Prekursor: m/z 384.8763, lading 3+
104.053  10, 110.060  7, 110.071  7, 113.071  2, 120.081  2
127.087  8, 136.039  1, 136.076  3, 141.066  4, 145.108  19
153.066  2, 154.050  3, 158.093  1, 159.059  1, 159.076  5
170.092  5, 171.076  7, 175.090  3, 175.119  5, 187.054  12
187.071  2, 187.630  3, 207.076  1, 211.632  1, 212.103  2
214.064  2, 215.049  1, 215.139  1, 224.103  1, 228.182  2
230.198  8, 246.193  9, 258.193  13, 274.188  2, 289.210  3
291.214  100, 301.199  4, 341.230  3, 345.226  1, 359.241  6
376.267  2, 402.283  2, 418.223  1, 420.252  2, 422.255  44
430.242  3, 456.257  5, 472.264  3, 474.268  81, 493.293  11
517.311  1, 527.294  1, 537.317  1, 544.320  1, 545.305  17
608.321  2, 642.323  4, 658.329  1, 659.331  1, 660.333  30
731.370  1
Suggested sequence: [iTRAQ4plex]-LTDADAMK[iTRAQ4plex]
Match probability: 0.99
Modified residues: an iTRAQ 4-plex tag on the N-terminus and an iTRAQ 4-plex tag on K8 | Mass error: -2.5 ppm | Intensity explained: 75% | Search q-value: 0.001 | Protein match: ATP synthase F(1) complex subunit alpha, mitochondrial (Atp5f1a, Q03265) | Residues: 263-270 | Organism: Mus musculus | Measured neutral mass: 1151.607 Da | Residues whose order the peaks leave open: none
Peak identities:
104.05	immonium M
145.11	whole tag
159.08	int(DA-CO)
187.07	int(DA)
211.63	y2++
230.20	a1
258.19	b1
274.19	y1-NH3
291.21	y1
341.23	b2-H2O
359.24	b2
422.26	y2
456.26	b3-H2O
474.27	b3
493.29	y3
517.31	a4
527.29	b4-H2O
545.31	b4
608.32	y4
642.32	b5-H2O
660.33	b5
731.37	b6

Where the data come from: Species of origin: Mus musculus. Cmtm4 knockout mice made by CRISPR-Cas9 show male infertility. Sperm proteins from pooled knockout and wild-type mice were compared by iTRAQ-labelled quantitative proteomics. Experimental condition: material: sperm; itraq mix: Cmtm4 knockout and wild type. The sample was digested using trypsin. Instrument = Q Exactive.